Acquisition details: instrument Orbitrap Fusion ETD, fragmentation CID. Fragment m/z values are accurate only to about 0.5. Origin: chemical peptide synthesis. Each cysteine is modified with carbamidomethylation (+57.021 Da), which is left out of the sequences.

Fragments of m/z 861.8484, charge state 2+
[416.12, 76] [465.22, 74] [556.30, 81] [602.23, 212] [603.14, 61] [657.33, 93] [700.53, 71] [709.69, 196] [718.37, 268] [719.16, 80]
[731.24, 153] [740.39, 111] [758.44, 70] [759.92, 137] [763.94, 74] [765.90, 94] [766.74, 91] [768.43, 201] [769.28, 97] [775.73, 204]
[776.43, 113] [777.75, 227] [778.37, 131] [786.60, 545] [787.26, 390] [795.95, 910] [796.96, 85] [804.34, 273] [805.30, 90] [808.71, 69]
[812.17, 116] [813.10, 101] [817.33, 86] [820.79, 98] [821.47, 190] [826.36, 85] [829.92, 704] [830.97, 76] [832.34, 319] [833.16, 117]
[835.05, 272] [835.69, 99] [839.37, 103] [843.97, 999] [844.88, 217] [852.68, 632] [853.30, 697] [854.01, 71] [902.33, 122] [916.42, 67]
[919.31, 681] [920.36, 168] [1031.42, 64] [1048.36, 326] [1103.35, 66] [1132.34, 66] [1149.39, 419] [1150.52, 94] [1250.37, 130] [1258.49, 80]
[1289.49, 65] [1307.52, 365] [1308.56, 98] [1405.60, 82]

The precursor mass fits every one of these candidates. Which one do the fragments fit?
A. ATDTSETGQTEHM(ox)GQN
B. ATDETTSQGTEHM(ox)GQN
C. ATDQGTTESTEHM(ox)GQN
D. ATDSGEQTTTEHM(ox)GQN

C = ATDQGTTESTEHM(ox)GQN. b and y ions matched in the spectrum: 10 for A, 11 for B, 17 for C and 10 for D.

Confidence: 0.99
Matched peaks: 416.12 -> b4; 465.22 -> y4; 556.30 -> b6-H2O; 602.23 -> y5; 603.14 -> y5 isotope; 657.33 -> b7-H2O; 718.37 -> y13^2; 731.24 -> y6; 775.73 -> y14^2; 795.95 -> b15^2; 804.34 -> b8; 805.30 -> b8 isotope; 826.36 -> y15^2; 832.34 -> y7; 833.16 -> y7 isotope; 853.30 -> precursor-H2O^2; 902.33 -> y8-NH3; 919.31 -> y8; 920.36 -> y8 isotope; 1031.42 -> y9-NH3; 1048.36 -> y9; 1103.35 -> b11-H2O; 1132.34 -> y10-NH3; 1149.39 -> y10; 1150.52 -> y10 isotope; 1250.37 -> y11; 1258.49 -> b12; 1289.49 -> y12-H2O; 1307.52 -> y12; 1308.56 -> y12 isotope; 1405.60 -> b13